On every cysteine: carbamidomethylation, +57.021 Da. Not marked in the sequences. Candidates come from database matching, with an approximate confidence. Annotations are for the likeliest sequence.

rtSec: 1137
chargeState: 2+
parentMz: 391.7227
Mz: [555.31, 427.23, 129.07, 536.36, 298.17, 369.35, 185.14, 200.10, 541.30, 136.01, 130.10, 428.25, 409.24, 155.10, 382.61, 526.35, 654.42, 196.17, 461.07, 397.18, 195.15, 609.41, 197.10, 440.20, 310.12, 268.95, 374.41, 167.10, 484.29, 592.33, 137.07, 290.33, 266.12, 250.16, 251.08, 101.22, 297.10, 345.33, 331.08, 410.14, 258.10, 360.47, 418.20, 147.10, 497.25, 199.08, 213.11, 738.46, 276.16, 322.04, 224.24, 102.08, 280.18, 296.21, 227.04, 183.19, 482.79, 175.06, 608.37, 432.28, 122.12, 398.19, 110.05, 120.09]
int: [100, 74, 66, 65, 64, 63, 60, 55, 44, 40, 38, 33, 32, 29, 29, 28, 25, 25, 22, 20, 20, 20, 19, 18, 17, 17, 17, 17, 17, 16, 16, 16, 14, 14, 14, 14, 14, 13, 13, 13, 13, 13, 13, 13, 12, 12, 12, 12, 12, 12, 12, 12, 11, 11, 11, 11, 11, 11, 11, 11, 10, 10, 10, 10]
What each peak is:
167.10: y1-H2O
185.14: y1
224.24: b2-H2O
280.18: y2-H2O
298.17: y2
369.35: y3
397.18: b4-NH3
484.29: y4
541.30: y5
654.42: y6
Match: QIGDALR[Label:13C(6)15N(4)]
Match confidence: confident, 99%
PTMs: a heavy SILAC label on R7
Precursor mass error: -1.7 ppm
Matched intensity: 22%
Cleavages seen: 6 of 6
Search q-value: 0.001
Observed mass: 781.431 Da

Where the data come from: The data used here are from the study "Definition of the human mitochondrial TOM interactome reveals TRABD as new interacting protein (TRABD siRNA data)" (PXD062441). The biological material was derived from Homo sapiens. Conditions of this sample: strain: HEK293 Flp-In T-REx; material: whole cell lysate; medium: SILAC DMEM high glucose with 10% dialyzed FBS; time: 72 h after siRNA transfection; silac mix: TRABD siRNA versus non-targeting siRNA. Enzyme used for proteolysis: trypsin. Instrument = Orbitrap Ascend; fragmentation = HCD. Fragment m/z values are accurate only to about 0.5.